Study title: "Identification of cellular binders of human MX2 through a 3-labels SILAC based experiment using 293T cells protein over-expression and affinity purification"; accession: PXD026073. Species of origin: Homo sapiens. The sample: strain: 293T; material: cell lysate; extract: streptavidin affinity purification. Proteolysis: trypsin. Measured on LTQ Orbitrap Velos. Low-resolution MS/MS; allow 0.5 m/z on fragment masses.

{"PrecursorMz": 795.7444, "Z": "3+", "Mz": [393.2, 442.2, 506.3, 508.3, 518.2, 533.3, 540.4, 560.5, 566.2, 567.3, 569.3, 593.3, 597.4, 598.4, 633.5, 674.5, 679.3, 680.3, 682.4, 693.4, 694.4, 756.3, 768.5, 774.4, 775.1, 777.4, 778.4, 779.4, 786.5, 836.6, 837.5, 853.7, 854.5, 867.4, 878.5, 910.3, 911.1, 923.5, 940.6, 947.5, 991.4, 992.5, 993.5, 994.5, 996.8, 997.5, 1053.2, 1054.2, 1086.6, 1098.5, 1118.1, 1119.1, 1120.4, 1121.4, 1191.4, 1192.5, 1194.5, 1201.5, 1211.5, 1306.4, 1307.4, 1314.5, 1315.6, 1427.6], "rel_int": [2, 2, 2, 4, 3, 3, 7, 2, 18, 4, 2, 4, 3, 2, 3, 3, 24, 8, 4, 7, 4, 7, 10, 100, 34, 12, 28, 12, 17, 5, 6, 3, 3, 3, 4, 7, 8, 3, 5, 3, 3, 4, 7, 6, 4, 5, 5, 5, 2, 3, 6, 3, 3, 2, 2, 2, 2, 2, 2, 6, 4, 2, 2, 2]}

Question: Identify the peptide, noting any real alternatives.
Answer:
1. R[Label:13C(6)]C[Carbamidomethyl]GADIPSQEADK[Label:2H(4)]M[Oxidation]FFLIEK[Label:2H(4)] - confident

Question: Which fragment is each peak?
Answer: 393.2: y3 +IEK[Label:2H(4)], 506.3: y4 +L, 947.5: y7 +M[Oxidation]FF, 540.4: y8 2+ +K[Label:2H(4)], 633.5: y10 2+ +AD, 566.2: b5, 679.3: b6 +I, 991.4: b9 +PSQ, 1120.4: b10 +E, 1191.4: b11 +A, 1306.4: b12 +D, 940.6: b16 2+, 1118.1: b19 2+ +LIE, 567.3: b5 M+1, 680.3: b6 M+1, 1121.4: b10 M+1, 1192.5: b11 M+1, 1307.4: b12 M+1

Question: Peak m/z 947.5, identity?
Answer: The m/z 947.5 peak is y7, meaning the last 7 residues (MFFLIEK), charge 1+.

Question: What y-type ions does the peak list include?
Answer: y3, y4, y7, y8 and y10.

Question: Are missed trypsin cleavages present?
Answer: No missed sites.